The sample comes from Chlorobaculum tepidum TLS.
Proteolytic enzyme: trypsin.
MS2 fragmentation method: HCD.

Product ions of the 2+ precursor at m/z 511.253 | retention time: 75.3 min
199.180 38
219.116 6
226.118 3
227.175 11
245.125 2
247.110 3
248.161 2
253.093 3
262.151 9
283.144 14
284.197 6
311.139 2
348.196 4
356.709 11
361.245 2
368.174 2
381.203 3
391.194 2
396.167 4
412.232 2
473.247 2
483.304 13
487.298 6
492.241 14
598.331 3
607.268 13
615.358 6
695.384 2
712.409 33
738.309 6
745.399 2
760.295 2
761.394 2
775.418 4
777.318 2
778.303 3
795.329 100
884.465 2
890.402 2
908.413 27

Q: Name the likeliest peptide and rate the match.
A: ILGMDTESR (confidence 99%)

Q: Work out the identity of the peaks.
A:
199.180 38 a2
219.116 6 none
226.118 3 none
227.175 11 b2
245.125 2 y2-NH3
247.110 3 none
248.161 2 none
253.093 3 none
262.151 9 y2
283.144 14 none
284.197 6 b3
311.139 2 none
348.196 4 none
356.709 11 none
361.245 2 none
368.174 2 none
381.203 3 none
391.194 2 y3
396.167 4 none
412.232 2 none
473.247 2 none
483.304 13 none
487.298 6 none
492.241 14 y4
598.331 3 none
607.268 13 y5
615.358 6 none
695.384 2 none
712.409 33 none
738.309 6 y6
745.399 2 none
760.295 2 none
761.394 2 none
775.418 4 none
777.318 2 y7-H2O
778.303 3 y7-NH3
795.329 100 y7
884.465 2 none
890.402 2 y8-H2O
908.413 27 y8